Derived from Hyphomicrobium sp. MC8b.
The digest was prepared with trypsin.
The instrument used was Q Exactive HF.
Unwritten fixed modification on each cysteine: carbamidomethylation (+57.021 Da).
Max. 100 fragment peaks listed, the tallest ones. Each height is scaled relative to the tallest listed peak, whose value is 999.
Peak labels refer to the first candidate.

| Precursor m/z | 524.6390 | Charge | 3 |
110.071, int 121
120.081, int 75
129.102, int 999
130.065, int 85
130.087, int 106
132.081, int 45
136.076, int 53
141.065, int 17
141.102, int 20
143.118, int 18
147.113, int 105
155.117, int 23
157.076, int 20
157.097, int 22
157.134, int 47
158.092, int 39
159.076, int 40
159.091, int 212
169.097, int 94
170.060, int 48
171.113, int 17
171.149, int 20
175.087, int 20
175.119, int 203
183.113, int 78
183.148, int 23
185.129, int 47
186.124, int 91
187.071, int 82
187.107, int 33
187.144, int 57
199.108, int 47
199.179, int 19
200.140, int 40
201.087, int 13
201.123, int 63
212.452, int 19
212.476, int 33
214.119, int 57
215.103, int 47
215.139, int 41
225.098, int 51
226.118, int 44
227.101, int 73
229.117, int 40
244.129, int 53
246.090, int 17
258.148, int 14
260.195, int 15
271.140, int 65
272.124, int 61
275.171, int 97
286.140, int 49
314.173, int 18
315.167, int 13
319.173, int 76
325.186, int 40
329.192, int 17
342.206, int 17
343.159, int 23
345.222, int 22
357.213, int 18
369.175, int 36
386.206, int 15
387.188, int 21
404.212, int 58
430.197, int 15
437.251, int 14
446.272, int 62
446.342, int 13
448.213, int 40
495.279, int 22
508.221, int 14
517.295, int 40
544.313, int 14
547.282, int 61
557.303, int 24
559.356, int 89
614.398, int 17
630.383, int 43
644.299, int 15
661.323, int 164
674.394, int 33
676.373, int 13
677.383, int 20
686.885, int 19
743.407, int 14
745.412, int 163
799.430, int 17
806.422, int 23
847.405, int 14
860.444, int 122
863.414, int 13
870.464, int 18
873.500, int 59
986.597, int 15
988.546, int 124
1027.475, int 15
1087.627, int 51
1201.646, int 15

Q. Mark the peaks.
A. y1-H2O = 129.102 | y7 = 745.412 | y1-NH3 = 130.087 | y1 = 147.113 | y3 = 275.171 | b2-NH3 = 183.113 | b3-H2O++ = 120.081 | y2-NH3 = 201.123 | y8 = 873.500 | y4 = 404.212 | y10 = 1087.627 | int(GEV) = 286.140 | y6 = 630.383 | y5 = 517.295 | b2 = 200.140 | b4-NH3 = 369.175 | y4-NH3 = 387.188 | y13++ = 686.885 | int(IKD) = 357.213 | b4 = 386.206 | y9 = 986.597 | y8++ = 437.251 | y3-NH3 = 258.148 | y10++ = 544.313 | int(KGE) = 315.167

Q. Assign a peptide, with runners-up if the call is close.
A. {"AKGEVTIKDLIEGAK": 0.99}

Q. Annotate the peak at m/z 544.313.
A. Ion: y10++. m/z: 544.313. Corresponds to the last 10 residues (TIKDLIEGAK), charge 2+.

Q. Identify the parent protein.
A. Histidine--tRNA ligase (hisS, A0A1I7NLC5, Hyphomicrobium facile), residues 431 to 445 (other genes whose proteins hold it: 1).

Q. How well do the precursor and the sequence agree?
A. Expected m/z 524.6383; deviation +1.4 ppm.